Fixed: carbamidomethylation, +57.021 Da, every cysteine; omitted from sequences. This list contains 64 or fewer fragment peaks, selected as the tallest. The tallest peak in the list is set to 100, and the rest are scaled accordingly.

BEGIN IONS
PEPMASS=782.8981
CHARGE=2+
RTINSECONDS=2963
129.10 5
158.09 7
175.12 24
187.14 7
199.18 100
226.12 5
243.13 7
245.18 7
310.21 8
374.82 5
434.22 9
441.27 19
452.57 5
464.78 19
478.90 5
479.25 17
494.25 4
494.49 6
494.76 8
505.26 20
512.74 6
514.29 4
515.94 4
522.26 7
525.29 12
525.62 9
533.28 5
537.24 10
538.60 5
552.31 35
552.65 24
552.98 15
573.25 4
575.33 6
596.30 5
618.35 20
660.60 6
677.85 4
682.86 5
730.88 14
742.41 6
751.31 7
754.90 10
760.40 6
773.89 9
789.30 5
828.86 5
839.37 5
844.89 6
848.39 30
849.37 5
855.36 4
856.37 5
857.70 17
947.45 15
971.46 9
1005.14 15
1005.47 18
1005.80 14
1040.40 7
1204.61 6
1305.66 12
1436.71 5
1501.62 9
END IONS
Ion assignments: [(434.22, "y_4"), (505.26, "y_5"), (618.35, "y_6"), (1204.61, "y_12"), (1305.66, "y_13"), (1436.71, "y_14"), (533.28, "b_5"), (848.39, "b_8"), (947.45, "b_9"), (522.26, "b_10-NH3++")]
Possible sequences:
1) KMTTAAEDVLATADK (confidence 99%)
Formula: C65H113N17O25S
Intensity explained: 18%
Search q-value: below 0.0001
Protein match: Glutamate dehydrogenase (CPM_1207, A0A1N5V2F4)
Protein positions: 375-389
Taxon: Cuniculiplasma divulgatum
Measured neutral mass: 1563.782 Da
Residues the ladder does not order: T4-A5, A6-D8, T12-K15

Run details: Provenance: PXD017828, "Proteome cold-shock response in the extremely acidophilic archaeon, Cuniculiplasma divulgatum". Species of origin: Cuniculiplasma divulgatum. Recorded for this sample: strain: S5 (JCM 30642T); material: cells; medium: modified DSMZ medium 88. Digestion: trypsin.